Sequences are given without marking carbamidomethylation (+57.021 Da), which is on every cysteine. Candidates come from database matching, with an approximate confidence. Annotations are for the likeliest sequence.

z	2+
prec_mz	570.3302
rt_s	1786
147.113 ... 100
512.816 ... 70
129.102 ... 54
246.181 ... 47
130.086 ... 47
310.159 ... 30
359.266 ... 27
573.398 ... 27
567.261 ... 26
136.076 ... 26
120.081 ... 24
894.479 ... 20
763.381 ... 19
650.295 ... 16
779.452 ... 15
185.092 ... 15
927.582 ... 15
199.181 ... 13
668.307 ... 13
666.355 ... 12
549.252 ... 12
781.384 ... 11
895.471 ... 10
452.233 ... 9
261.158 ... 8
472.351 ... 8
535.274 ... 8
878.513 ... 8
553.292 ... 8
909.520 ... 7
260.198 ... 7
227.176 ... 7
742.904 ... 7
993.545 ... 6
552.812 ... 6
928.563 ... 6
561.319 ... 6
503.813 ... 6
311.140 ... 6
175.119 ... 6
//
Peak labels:
147.113: y1 +K
246.181: y2 +V
359.266: y3 +L
472.351: y4 +I
573.398: y5 +T
512.816: y7++ +PK(+226.08)
567.261: b3 +DPK(+226.08)
668.307: b4 +T
894.479: b6 +IL
993.545: b7 +V
129.102: y1-H2O
130.086: y1-NH3
503.813: y7-H2O++
549.252: b3-H2O
650.295: b4-H2O
763.381: b5-H2O
185.092: a2
561.319: prec-H2O++
199.181: int(IL-CO)
227.176: int(IL)
452.233: int(PK(+226.08))
779.452: int(PK(+226.08)TIL)
878.513: int(PK(+226.08)TILV)
Sequence: DPK(+226.08)TILVK (prob. 0.75)
Measured neutral mass: 1138.646 Da

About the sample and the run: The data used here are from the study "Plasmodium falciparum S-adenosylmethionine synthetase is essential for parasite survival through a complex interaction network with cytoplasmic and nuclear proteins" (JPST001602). Sample details: organism: Plasmodium falciparum; strain: NF54; extract: streptavidin pull-down of biotinylated proteins; method: nanoLC-MS/MS Orbitrap Exploris 480 DDA positive mode. Digestion was done with trypsin. Spectra were acquired by HCD fragmentation.